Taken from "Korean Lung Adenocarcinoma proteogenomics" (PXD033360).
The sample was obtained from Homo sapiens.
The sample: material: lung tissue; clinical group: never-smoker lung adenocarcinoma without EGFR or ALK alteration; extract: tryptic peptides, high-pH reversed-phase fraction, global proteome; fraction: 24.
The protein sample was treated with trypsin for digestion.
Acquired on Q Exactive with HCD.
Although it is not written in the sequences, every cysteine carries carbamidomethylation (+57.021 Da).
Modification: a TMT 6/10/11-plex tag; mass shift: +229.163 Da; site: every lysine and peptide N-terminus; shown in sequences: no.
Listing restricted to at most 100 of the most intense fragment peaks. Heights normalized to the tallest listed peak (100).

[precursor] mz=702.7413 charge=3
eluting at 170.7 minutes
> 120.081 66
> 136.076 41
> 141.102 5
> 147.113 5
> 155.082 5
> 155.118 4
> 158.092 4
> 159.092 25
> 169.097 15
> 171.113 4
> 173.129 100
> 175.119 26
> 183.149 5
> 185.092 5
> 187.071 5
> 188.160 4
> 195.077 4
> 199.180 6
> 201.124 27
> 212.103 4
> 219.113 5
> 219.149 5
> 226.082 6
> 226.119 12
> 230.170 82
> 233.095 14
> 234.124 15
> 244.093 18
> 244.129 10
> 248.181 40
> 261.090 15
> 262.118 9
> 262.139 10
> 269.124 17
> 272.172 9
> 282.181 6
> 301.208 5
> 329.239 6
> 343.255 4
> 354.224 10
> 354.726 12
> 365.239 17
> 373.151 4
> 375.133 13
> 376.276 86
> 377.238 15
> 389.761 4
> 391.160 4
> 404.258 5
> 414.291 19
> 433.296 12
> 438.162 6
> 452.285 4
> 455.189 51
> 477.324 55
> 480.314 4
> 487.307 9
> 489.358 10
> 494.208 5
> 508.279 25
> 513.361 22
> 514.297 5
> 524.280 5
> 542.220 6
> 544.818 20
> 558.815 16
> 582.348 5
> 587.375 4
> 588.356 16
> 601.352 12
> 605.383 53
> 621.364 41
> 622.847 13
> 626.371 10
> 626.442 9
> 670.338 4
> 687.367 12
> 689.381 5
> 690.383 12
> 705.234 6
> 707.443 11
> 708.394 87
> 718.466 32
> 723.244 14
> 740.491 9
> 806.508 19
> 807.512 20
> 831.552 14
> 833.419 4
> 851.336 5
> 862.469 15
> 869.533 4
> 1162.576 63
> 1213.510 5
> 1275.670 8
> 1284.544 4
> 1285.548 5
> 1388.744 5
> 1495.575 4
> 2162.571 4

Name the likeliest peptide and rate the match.
FMLSPGNADILIQTK
Chance of being right: 99%
Other possibilities: none

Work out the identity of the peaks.
120.081,imm F
230.170,intact tag
269.124,int(PGN)
376.276,y1
377.238,b1
455.189,int(PGNAD)
477.324,y2
508.279,b2
587.375,y3-H2O
588.356,y3-NH3
605.383,y3
621.364,b3
690.383,b4-H2O
708.394,b4
718.466,y4
831.552,y5
862.469,b6
1162.576,b9
1275.670,b10
1388.744,b11

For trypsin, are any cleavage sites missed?
Missed cleavages: none.

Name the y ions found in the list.
y1, y2, y3, y4 and y5.

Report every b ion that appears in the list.
b1, b2, b3, b4, b6, b9, b10 and b11.